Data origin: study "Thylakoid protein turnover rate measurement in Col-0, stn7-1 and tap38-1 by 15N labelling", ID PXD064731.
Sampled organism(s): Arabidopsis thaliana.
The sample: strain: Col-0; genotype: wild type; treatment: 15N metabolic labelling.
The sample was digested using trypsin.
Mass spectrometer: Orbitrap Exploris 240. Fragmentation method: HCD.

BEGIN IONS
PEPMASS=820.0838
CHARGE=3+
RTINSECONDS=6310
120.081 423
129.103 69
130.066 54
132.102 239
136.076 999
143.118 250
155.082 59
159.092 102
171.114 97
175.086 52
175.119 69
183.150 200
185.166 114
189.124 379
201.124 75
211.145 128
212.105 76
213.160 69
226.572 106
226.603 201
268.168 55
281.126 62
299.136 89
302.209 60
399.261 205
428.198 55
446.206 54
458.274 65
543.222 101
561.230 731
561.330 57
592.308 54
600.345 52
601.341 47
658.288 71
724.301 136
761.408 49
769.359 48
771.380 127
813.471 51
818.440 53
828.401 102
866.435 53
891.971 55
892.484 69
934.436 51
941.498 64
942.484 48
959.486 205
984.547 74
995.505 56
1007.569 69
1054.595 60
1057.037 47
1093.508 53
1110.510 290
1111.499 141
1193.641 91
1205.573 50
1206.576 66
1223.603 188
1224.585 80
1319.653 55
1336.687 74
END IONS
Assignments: 132.102 [y1 +L]; 189.124 [y2 +G]; 302.209 [y3 +L]; 399.261 [y4 +P]; 959.486 [y10]; 171.114 [b2 +VA]; 866.435 [b10]; 1110.510 [b12 +ED]; 1223.603 [b13 +L]; 1336.687 [b14 +L]; 592.308 [b7-NH3]; 1205.573 [b13-H2O]; 1206.576 [b13-NH3]; 1319.653 [b14-NH3]; 143.118 [a2]; 155.082 [internal GP]; 183.150 [internal PL-CO]; 211.145 [internal PL]; 212.105 [internal PGG]; 268.168 [internal GPL]; 299.136 [internal PGGS]; 446.206 [internal PGGSF]; 561.230 [internal PGGSFD]; 120.081 [Imm-F]; 136.076 [Imm-Y]
Best hit: VAGNGPLGEAEDLLYPGGSFDPLGL (confidence 0.90)
Calculated monoisotopic mass: 2457.2064 Da
Error: +9.4 ppm
Bonds covered: 10 of 24
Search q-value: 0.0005
Order not fixed by the main ion series: V1-A2, G3-A10, E11-D12, P16-D21